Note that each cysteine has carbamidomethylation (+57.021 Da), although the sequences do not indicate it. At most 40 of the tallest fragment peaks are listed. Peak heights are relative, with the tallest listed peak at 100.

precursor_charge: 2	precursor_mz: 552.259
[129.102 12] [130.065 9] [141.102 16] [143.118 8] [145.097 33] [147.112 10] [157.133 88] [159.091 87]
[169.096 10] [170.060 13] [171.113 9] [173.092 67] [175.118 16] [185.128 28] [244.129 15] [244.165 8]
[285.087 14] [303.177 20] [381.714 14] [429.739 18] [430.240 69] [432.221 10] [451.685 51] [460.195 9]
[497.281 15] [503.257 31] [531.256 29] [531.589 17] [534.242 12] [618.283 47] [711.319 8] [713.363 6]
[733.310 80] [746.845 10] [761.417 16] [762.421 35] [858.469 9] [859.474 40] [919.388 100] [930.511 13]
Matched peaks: {"y_7": 919.388, "a_2": 157.133, "W immonium": 159.091, "y_6": 733.310, "y_7-17^2": 451.685, "y_5": 618.283, "y_4": 503.257, "b_2": 185.128, "y_2": 303.177, "y_1": 175.118, "y_3": 432.221, "y_7^2": 460.195}
Top candidate: ALWDDAEQR [near certain]
PTMs: none; Molecular formula: C47H70N14O17; Theoretical neutral mass: 1102.5043 Da; Bonds covered: 7 of 8; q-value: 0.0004; Measured neutral mass: 1102.503 Da

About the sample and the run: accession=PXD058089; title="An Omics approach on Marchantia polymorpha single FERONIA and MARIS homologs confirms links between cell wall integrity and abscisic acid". Species sampled: Marchantia polymorpha. Peptides were produced with trypsin as the protease. Mass spectrometer: Q Exactive Plus. Fragmentation method: HCD.